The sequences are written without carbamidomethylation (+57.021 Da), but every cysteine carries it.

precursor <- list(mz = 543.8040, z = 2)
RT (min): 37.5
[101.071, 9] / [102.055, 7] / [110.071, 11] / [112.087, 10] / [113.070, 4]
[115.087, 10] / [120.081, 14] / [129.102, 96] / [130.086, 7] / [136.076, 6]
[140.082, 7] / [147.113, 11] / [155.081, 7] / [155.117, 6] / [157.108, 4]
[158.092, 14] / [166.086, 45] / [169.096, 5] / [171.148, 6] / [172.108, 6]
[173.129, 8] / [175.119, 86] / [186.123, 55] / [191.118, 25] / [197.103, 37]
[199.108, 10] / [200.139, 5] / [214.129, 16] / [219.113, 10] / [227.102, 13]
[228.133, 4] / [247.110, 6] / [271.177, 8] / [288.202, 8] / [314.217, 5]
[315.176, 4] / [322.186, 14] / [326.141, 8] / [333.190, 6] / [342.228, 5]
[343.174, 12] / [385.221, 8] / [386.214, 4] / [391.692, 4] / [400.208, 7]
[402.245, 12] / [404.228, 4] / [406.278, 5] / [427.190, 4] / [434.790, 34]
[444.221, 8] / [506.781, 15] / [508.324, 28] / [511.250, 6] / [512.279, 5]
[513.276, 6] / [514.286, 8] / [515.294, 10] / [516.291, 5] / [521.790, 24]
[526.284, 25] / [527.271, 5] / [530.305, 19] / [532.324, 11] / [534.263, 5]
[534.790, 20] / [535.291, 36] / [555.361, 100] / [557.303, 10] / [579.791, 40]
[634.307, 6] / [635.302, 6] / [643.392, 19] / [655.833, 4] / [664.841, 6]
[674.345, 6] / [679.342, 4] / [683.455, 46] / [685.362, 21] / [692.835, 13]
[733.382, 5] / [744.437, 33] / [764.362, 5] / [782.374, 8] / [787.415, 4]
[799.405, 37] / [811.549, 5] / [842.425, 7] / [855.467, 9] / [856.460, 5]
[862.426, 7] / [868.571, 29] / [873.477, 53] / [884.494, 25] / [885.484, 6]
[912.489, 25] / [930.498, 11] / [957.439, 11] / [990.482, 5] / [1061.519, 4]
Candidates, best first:
- GRETLQNLR (confidence 99%)
Modified residues: none
Chemical formula: C44H79N17O15
Monoisotopic mass: 1085.5942 Da
Bond coverage: 8 of 8
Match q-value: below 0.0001
Observed mass: 1085.593 Da
Order not shown by the fragments: none
Assigned peaks: 175.119 y1+ +R; 288.202 y2+ +L; 402.245 y3+ +N; 530.305 y4+ +Q; 643.392 y5+ +L; 744.437 y6+ +T; 873.477 y7+ +E; 515.294 y8++ +R; 214.129 b2+ +GR; 343.174 b3+ +E; 444.221 b4+ +T; 557.303 b5+ +L; 685.362 b6+ +Q; 799.405 b7+ +N; 400.208 b7++; 912.489 b8+ +L; 157.108 y1-H2O+; 158.092 y1-NH3+; 271.177 y2-NH3+; 385.221 y3-NH3+; 513.276 y4-NH3+; 855.467 y7-H2O+; 856.460 y7-NH3+; 506.781 y8-NH3++; 197.103 b2-NH3+; 326.141 b3-NH3+; 427.190 b4-NH3+; 782.374 b7-NH3+; 391.692 b7-NH3++; 315.176 a3+; 884.494 a8+; 535.291 p-NH3++; 101.071 imm. Q; 102.055 imm. E; 112.087 imm. R-NH3
Probable second peptide in the scan: VM[Oxidation]PEPAQEVDEKSR, 3+, precursor 544.26. Ions: 247.110 b2+; 733.382 y6+; 862.426 y7+; 990.482 y8+; 1061.519 y9+

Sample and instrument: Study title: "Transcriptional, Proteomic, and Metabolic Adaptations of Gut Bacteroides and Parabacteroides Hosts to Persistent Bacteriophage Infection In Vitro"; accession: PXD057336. The digesting enzyme was trypsin. Precursors were fragmented using HCD; instrument: Orbitrap Exploris 480.